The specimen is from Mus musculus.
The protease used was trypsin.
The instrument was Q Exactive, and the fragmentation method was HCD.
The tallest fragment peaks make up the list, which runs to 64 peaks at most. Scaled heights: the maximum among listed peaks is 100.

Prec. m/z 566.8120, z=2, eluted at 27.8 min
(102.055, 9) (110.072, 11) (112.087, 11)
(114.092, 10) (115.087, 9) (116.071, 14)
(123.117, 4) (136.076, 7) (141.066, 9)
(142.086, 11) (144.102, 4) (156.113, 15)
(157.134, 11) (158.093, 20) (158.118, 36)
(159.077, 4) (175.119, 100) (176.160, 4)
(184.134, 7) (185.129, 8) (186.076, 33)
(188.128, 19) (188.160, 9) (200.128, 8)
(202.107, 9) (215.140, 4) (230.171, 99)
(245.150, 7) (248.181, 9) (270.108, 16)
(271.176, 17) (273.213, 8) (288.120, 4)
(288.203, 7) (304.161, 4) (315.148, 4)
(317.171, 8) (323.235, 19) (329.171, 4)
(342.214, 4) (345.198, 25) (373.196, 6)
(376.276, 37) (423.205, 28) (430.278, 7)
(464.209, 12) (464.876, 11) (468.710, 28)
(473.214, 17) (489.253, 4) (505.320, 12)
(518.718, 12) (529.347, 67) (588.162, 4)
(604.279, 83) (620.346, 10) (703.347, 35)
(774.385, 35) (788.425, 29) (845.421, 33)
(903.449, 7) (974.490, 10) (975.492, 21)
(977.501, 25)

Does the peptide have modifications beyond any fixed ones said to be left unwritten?
Yes; a TMT 6/10/11-plex tag on the N-terminus.

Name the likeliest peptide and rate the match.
{"[TMT6plex]-DSGDVAALR": 0.99}

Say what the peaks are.
112.087: immonium R-NH3
157.134: int AL-CO
158.093: y1-NH3
175.119: y1
185.129: int AL
230.171: whole tag
271.176: y2-NH3
288.203: y2
342.214: y3-NH3
345.198: b1
430.278: y4
489.253: b3
529.347: y5
604.279: b4
703.347: b5
774.385: b6
788.425: y8
845.421: b7

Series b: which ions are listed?
b1, b3, b4, b5, b6 and b7.

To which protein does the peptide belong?
Signal transducer and activator of transcription 3 (Stat3, P42227), residues 371 to 379.